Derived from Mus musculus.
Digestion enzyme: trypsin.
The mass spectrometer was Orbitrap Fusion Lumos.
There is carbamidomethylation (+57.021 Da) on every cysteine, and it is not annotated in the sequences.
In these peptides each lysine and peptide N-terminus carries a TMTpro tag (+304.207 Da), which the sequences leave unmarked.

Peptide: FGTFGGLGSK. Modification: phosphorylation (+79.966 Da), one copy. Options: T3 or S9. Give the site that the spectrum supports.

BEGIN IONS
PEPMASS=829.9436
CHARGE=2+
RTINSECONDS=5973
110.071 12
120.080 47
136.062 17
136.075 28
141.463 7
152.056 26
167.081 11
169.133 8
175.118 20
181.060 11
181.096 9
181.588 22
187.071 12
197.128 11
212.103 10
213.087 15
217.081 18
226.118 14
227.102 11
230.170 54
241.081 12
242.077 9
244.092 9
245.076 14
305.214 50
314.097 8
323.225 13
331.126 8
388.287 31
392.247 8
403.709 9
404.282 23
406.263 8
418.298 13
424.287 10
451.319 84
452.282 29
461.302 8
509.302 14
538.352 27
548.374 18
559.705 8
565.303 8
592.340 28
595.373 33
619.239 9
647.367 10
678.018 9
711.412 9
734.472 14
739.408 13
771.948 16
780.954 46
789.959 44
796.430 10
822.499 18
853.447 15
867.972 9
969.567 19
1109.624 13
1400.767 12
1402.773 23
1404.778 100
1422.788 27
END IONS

The answer is T3, corresponding to FGT[Phospho]FGGLGSK. On the basis of y2 at 538.352, y3 at 595.373 and y7 at 969.567, the site that fits is T3, not S9.

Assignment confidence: firm
Labelled peaks: immonium F 120.080, whole tag 305.214, a1 424.287, y1 451.319, b1 452.282, b2 509.302, y2 538.352, b3-H3PO4 592.340, y3 595.373, b4-H3PO4 739.408, parent-H3PO4(2+) 780.954, b5-H3PO4 796.430, y6 822.499, b6-H3PO4 853.447, y7 969.567, y9-H3PO4 1109.624